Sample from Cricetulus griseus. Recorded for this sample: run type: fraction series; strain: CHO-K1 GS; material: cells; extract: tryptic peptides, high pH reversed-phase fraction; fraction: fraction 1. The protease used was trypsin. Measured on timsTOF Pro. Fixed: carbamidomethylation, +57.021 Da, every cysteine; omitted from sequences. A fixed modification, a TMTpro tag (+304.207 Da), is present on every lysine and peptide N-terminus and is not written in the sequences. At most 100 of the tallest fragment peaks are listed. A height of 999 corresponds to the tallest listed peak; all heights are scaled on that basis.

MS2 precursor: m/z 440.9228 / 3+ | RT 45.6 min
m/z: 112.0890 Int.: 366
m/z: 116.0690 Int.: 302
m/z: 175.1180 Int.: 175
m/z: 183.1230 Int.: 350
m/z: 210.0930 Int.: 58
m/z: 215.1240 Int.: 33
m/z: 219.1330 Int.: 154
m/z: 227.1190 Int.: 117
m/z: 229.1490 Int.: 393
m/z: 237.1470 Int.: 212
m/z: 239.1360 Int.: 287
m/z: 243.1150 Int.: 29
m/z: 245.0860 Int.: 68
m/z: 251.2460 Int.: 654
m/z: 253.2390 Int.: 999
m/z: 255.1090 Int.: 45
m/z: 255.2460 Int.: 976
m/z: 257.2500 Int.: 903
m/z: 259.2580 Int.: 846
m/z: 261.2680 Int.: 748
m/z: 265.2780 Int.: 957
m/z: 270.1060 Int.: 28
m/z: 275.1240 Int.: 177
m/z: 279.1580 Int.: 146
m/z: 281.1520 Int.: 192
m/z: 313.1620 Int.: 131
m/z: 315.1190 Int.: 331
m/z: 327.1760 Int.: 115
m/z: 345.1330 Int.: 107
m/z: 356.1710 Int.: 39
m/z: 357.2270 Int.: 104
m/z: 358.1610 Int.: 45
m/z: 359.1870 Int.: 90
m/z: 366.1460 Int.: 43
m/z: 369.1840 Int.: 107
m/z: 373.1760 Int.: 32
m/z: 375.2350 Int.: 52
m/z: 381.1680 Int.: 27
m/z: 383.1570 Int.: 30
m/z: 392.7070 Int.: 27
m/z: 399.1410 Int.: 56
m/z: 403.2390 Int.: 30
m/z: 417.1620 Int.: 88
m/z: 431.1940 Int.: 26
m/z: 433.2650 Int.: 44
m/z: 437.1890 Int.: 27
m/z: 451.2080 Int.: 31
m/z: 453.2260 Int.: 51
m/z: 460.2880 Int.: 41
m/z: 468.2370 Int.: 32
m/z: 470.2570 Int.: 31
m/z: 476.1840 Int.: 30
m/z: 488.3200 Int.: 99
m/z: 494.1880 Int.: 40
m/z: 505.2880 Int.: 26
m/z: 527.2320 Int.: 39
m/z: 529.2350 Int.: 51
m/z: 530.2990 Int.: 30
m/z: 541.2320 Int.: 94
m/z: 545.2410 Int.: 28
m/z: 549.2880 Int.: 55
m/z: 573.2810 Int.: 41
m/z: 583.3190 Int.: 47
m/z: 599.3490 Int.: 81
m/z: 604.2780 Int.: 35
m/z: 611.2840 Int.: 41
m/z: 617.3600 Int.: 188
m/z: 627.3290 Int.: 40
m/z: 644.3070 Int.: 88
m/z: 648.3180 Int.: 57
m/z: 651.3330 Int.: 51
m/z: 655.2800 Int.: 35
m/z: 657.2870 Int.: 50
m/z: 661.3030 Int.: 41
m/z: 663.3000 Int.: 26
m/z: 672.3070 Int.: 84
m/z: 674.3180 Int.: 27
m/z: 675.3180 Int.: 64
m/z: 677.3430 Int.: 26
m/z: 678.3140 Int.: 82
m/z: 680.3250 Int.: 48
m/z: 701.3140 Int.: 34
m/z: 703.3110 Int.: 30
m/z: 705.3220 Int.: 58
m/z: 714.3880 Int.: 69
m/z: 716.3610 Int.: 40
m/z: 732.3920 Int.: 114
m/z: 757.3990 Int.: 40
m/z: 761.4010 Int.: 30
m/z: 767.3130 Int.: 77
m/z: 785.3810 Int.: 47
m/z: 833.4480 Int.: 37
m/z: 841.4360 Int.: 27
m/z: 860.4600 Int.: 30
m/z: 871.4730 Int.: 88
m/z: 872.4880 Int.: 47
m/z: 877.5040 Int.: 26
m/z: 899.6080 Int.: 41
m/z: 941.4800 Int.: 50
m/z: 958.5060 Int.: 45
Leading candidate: QRDELLSR
Estimated probability: 0.90
Modified residues: only the fixed ones | Formula: C49[13C]7H98N16[15N]2O18 | Share of listed intensity explained: 8% | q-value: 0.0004 | Neutral mass: 1319.747 Da
Ion assignments:
* 175.1180 = y(1)
* 357.2270 = y(3)-H2O
* 375.2350 = y(3)
* 433.2650 = b(1)
* 488.3200 = y(4)
* 530.2990 = b(6) 2+
* 599.3490 = y(5)-H2O
* 617.3600 = y(5)
* 714.3880 = y(6)-H2O
* 732.3920 = y(6)
* 833.4480 = b(4)
* 871.4730 = y(7)-NH3